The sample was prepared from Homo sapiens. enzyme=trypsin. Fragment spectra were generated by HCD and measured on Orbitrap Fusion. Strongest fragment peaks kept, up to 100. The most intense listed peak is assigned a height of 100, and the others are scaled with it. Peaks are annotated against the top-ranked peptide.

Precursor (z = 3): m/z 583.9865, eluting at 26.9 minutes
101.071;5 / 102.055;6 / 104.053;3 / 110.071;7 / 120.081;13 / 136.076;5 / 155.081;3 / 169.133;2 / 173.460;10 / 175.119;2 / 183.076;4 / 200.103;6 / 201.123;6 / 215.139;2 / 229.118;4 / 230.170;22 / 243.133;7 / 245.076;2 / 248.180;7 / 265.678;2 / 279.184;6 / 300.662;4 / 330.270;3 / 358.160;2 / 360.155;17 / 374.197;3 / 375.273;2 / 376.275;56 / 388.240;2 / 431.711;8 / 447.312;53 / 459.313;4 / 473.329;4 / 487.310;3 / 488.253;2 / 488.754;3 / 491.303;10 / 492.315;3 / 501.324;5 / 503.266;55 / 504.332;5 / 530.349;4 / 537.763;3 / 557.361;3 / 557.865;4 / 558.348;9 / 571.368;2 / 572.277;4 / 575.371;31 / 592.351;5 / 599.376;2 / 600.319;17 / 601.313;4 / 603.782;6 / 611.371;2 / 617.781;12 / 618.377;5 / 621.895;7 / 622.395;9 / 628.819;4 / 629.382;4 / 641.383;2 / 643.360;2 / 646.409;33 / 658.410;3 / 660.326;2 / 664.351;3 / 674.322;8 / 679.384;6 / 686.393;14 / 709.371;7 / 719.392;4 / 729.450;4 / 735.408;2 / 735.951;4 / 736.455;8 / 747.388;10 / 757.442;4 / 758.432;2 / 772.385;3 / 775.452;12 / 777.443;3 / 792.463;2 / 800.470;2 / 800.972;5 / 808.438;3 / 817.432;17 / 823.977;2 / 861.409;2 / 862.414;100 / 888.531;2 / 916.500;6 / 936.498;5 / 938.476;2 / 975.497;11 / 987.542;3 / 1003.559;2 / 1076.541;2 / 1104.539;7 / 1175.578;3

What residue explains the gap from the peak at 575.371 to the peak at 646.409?
Taking the difference yields 71.038, in agreement with alanine (A), residue mass 71.037.

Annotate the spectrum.
101.07 imm. Q, 102.06 imm. E, 120.08 imm. F, 200.10 int AQ, 201.12 int DL-CO, 215.14 int LE-CO, 229.12 int DL, 230.17 cleaved tag, 243.13 int LE, 358.16 int DLE, 360.16 int DPF, 376.28 y1, 388.24 b2, 447.31 y2, 503.27 b3, 557.36 y3-H2O, 558.35 y3-NH3, 575.37 y3, 600.32 b4, 629.38 y4-NH3, 646.41 y4, 719.39 a5, 747.39 b5, 757.44 y5-H2O, 775.45 y5, 862.41 b6, 888.53 y6, 975.50 b7, 1003.56 y7, 1076.54 a8, 1104.54 b8, 1175.58 b9

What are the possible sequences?
[TMT6plex]-SADPFDLEAQAK[TMT6plex] (99%)

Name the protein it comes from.
Protein DDI1 homolog 2 (DDI2, Q5TDH0), residues 194 to 205.